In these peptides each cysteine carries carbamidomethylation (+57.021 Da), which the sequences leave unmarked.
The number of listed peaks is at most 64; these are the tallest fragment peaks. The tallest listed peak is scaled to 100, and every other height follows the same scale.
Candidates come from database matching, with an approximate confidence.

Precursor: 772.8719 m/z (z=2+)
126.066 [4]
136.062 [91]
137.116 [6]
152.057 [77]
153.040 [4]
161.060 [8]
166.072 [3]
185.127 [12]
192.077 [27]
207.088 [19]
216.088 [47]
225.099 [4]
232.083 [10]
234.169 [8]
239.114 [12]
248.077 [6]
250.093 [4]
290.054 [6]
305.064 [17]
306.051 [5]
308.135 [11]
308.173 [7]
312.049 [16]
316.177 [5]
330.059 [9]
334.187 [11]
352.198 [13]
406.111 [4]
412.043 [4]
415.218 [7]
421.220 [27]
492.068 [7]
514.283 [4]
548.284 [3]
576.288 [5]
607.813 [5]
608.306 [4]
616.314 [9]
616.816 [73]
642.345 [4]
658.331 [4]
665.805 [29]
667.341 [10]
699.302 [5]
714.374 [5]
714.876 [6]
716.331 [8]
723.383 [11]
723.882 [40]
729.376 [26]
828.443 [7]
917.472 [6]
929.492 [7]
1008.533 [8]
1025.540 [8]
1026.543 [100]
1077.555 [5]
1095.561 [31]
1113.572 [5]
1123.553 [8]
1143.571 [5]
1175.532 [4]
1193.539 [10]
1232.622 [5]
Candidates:
* ITHS[Phospho]PTVSQVTER[Label:13C(6)15N(4)] - very strong
Mass error: +1.4 ppm
Protein: Ankyrin-1 (ANK1, P16157)
Protein positions: 1683-1695
Protein's organism: Homo sapiens
Peak identities:
185.127  y1
415.218  y3
514.283  y4
642.345  y5
729.376  y6
828.443  y7
929.492  y8
1026.543  y9
1193.539  y10
665.805  y11++
716.331  y12++
352.198  b3
1008.533  y9-H2O
1095.561  y10-H3PO4
1175.532  y10-H2O
548.284  y10-H3PO4++
1232.622  y11-H3PO4
616.816  y11-H3PO4++
667.341  y12-H3PO4++
334.187  b3-H2O
421.220  b4-H3PO4
723.882  precursor-H3PO4++
239.114  internal-TH
305.064  internal-HS[Phospho]
406.111  internal-THS[Phospho]

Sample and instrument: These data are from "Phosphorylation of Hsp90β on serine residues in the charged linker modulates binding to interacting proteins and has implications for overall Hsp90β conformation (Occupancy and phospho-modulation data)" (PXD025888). Sample from Homo sapiens. Spectrometer: Orbitrap Fusion.